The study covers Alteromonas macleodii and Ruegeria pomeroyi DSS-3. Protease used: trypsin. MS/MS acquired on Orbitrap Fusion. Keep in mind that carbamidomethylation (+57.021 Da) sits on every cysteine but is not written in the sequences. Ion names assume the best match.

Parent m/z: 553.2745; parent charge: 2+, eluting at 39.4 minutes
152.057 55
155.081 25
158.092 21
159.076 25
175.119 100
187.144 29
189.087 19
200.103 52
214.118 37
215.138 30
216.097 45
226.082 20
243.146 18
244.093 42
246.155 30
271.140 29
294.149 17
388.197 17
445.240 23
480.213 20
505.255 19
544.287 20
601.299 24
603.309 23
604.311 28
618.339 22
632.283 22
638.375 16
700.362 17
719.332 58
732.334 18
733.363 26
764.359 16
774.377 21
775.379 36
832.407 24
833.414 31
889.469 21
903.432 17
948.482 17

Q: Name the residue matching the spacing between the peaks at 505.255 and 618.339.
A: The step is 113.084; leucine or isoleucine (L/I) has residue mass 113.084 and matches it.

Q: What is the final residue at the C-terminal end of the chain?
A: Arginine, written R.

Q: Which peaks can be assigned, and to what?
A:
y1: 175.12
y2: 246.16
y4: 505.26
y5: 618.34
y6: 733.36
y7: 889.47
y7++: 445.24
b5: 601.30
b6: 732.33
y1-NH3: 158.09
a2: 189.09

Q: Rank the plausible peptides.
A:
#1 SERDLMQAR (99%)